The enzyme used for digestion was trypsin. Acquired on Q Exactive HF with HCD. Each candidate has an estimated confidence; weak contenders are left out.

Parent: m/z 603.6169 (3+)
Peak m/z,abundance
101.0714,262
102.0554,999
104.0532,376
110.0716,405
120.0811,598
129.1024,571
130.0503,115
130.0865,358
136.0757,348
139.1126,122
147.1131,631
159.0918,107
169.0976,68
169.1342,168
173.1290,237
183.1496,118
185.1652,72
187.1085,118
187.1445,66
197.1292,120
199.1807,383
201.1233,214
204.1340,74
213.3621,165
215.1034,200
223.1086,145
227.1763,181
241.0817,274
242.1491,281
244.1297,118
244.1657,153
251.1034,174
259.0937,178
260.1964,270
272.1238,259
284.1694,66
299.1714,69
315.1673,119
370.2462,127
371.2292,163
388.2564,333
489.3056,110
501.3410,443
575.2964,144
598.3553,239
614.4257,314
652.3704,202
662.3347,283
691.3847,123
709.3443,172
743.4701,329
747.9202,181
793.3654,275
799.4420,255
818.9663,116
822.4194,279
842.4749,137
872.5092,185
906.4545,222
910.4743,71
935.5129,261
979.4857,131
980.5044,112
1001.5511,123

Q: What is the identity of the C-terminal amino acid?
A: K, lysine.

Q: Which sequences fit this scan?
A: VDMTCEEEEELLQLK - confident

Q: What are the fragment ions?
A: 101.0714 imm(Q); 102.0554 imm(E); 104.0532 imm(M); 129.1024 y1-H2O; 130.0865 y1-NH3; 147.1131 y1; 187.1085 a2; 215.1034 b2; 260.1964 y2; 370.2462 y3-H2O; 371.2292 y3-NH3; 388.2564 y3; 501.3410 y4; 614.4257 y5; 743.4701 y6; 872.5092 y7; 1001.5511 y8

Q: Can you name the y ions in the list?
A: y1, y2, y3, y4, y5, y6, y7 and y8.